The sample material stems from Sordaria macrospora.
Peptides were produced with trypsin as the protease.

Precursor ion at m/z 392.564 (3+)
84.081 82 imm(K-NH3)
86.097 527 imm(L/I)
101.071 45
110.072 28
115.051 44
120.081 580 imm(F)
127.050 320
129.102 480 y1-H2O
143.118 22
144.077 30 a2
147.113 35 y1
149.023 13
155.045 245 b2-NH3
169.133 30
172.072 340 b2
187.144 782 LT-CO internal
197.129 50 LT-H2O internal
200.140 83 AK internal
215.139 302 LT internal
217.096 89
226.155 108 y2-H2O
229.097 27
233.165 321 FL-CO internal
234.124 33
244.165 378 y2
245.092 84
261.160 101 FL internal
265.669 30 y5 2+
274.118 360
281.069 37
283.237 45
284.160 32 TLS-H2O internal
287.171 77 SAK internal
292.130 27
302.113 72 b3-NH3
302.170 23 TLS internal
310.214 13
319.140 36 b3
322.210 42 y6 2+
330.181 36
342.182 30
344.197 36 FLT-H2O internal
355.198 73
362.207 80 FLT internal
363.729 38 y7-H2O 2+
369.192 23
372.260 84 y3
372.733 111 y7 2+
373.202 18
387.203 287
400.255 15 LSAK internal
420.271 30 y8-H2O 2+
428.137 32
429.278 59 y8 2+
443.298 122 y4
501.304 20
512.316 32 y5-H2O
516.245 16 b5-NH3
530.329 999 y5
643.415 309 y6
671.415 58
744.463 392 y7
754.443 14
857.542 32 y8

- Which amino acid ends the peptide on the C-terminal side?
  Lysine, i.e. K.

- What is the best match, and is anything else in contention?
  GNFLTLSAKPK
Certainty: high, 99%

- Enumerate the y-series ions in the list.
  y1, y2, y3, y4, y5, y6, y7 and y8.